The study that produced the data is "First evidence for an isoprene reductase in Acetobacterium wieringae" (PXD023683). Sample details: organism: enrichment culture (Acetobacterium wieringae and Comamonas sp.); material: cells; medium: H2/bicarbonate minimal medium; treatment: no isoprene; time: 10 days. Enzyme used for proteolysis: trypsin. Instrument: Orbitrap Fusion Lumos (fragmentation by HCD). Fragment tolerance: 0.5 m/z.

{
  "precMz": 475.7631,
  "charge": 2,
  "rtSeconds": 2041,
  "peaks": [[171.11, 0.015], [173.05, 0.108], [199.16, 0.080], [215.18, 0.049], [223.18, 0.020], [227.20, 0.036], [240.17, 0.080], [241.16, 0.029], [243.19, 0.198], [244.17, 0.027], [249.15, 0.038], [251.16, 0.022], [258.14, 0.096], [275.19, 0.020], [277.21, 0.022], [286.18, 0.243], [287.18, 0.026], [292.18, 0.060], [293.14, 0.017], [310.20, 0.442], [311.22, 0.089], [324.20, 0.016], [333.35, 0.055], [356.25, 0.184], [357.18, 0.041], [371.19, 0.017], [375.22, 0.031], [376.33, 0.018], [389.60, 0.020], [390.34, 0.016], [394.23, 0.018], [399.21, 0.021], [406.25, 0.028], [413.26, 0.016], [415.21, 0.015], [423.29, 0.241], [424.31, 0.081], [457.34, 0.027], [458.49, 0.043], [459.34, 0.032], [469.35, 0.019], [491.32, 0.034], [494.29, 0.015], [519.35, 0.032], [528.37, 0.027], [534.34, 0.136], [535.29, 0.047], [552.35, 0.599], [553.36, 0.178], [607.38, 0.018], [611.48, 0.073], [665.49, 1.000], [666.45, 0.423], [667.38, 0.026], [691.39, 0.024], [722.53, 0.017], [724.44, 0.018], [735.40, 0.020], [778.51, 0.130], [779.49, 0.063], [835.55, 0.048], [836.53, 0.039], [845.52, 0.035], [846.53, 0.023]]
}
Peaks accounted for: y2 at 310.20; y3 at 423.29; y4 at 552.35; y5 at 665.49; y5²⁺ at 333.35; y6 at 778.51; y7 at 835.55; b2 at 173.05; b3 at 286.18; b4 at 399.21; b5 at 528.37; y2-H2O at 292.18; y3-NH3 at 406.25; y4-H2O at 534.34; a3 at 258.14; y3+i at 424.31; y4+i at 553.36; y5+i at 666.45; y6+i at 779.49
Likeliest peptide: DGLIEIYK - 0.99
Molecular formula: C44H71N9O14 | Precursor mass error: -0.4 ppm | Matched intensity: 70% | Cleavages seen: 6 of 7 | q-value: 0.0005 | Neutral mass: 949.512 Da | Residues whose order the peaks leave open: Y7-K8